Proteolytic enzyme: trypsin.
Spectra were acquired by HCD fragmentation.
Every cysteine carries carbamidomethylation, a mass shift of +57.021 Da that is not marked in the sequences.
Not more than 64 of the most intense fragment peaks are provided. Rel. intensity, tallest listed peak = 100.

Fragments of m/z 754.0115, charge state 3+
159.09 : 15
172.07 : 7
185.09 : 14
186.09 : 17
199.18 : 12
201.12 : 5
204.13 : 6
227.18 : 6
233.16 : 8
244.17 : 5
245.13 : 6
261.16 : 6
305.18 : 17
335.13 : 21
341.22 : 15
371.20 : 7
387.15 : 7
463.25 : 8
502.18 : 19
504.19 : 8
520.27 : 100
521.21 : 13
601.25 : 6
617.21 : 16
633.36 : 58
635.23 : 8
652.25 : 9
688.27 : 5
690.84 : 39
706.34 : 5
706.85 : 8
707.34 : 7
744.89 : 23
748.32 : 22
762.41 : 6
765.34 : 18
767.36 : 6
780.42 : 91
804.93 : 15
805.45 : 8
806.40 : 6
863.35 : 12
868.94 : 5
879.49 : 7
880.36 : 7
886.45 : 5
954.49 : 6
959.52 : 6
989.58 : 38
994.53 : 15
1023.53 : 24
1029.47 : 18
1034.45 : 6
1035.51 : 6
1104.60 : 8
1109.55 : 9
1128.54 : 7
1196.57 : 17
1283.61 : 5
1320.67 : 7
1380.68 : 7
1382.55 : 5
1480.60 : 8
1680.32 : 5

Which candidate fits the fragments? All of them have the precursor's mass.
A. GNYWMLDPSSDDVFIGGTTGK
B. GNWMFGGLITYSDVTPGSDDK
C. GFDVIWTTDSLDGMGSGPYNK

A
The number of matched b and y ions is 19 for A, 1 for B and 1 for C.

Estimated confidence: 0.99
Annotated peaks:
ion	m/z
imm. W	159.09
b2	172.07
internal-PS	185.09
y2	204.13
internal-FI-28	233.16
internal-ML	245.13
internal-FI	261.16
y3	305.18
b3	335.13
internal-DPSS	387.15
y5	463.25
internal-PSSDD	502.18
b4-17	504.19
y6	520.27
b4	521.21
internal-PSSDDV	601.25
y7	633.36
b5-17	635.23
b5	652.25
y14^2+	690.84
b6-17	748.32
y8-18	762.41
b6	765.34
y8	780.42
b7-17	863.35
y9	879.49
b7	880.36
y10	994.53
y11	1109.55
y12	1196.57
y13	1283.61
b13	1480.60